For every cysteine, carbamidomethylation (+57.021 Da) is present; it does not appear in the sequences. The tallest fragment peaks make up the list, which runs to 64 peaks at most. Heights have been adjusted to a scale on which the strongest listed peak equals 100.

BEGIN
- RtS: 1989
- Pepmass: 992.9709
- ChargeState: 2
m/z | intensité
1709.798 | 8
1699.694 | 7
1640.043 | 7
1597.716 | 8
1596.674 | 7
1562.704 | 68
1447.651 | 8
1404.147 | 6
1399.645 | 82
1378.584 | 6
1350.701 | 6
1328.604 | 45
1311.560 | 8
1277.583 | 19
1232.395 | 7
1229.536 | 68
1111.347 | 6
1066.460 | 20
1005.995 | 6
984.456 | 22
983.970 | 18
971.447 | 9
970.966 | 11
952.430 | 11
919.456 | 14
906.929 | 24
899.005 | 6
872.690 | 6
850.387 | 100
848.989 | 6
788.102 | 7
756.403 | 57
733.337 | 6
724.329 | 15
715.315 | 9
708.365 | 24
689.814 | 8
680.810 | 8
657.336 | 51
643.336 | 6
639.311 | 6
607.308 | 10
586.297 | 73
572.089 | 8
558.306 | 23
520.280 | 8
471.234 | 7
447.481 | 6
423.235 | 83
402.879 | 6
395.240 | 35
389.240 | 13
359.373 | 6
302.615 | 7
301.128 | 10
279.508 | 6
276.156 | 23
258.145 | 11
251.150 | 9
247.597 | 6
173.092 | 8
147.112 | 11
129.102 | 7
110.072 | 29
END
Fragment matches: y1 +K = 147.112, y2 +E = 276.156, y3 +I = 389.240, y4 +M = 520.280, y5 +S = 607.308, y6 +T = 708.365, y8 +ED = 952.430, y9 +N = 1066.460, y10 +Y = 1229.536, y11 +V = 1328.604, y12 +A = 1399.645, y13 +Y = 1562.704, y14++ +H = 850.387, y15++ +L = 906.929, b2 +TA = 173.092, b4 +LH = 423.235, b5 +Y = 586.297, b6 +A = 657.336, b7 +V = 756.403, b8 +Y = 919.456, b11 +NED = 1277.583, b12++ +T = 689.814, b13++ +S = 733.337, b15 +MI = 1709.798, y1-H2O = 129.102, y2-H2O = 258.145, b12-H2O++ = 680.810, b13-H2O = 1447.651, b13-H2O++ = 724.329, a4 = 395.240, a5 = 558.306, prec-H2O++ = 983.970, prec-NH3++ = 984.456, int(LH) = 251.150, int(HY) = 301.128, int(HYAV) = 471.234, imm(H) = 110.072
ID: TALHYAVYNEDTSMIEK
Assignment confidence: 99%
Formula: C87H133N21O30S; Theoretical neutral mass: 1983.9248 Da; Error: +1.2 ppm; Matched intensity: 85%; Bonds covered: 14 of 16; Measured neutral mass: 1983.927 Da

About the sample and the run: Conditions of this sample: run type: standard. These are HCD spectra. These are synthetic peptides, not a digest.